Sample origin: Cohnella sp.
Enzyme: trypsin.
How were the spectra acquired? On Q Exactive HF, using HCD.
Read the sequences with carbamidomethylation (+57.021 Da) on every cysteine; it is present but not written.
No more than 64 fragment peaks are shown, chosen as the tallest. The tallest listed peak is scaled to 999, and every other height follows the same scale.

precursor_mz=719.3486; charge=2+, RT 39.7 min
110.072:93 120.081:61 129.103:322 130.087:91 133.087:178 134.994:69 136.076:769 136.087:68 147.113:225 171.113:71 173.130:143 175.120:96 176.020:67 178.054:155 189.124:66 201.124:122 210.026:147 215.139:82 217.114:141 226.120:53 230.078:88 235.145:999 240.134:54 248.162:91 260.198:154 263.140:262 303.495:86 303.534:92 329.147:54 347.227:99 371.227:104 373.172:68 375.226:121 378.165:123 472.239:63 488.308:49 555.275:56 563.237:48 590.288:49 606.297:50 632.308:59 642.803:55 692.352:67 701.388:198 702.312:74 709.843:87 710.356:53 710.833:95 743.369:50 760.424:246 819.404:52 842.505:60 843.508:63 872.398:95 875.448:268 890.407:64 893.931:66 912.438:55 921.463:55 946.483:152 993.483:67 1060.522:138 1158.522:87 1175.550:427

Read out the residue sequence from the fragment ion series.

The precursor is at m/z 719.3486, its charge is 2+, and its neutral mass is 1436.683 Da.

Start at 19.018 (water plus a proton) and follow the y series from the C-terminus:
y1 147.113: +128.095 = K
y2 260.198: +113.085 = L/I
y3 375.226: +115.028 = D
y4 488.308: +113.082 = L/I
y? 760.424: +272.116 = unidentified residues
y? 875.448: +115.024 = D
y? 946.483: +71.035 = A
y? 1060.522: +114.039 = N
y? 1175.550: +115.028 = D
Last y -> MH+ (whole peptide): 262.14 = a gap that could be V + Y

b ladder, read from the N-terminal end, beginning with a proton (1.007):
b2 263.140: +262.133 = a gap that could be V + Y
b3 378.165: +115.025 = D
b5 563.237: +185.072 = a gap that could be A + N, or G + Q

What the steps support is [262.133]DNAD[272.116]LDLK; they leave the rest open. Read L as L or I.

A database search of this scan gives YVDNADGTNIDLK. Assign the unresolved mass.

- YV: calculated 262.132, observed 262.133
- GTN: calculated 272.112, observed 272.116
Its calculated mass is 1436.678 Da, and the precursor gives 1436.683.

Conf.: 99%
Annotation: 129.103 = y1-H2O, 130.087 = y1-NH3, 136.076 = imm(Y), 147.113 = y1, 230.078 = internal DN, 235.145 = a2, 260.198 = y2, 263.140 = b2, 329.147 = internal VDN, 375.226 = y3, 378.165 = b3, 488.308 = y4, 563.237 = b5, 710.833 = precursor-NH3++, 760.424 = y7, 875.448 = y8, 946.483 = y9, 1060.522 = y10, 1158.522 = y11-NH3, 1175.550 = y11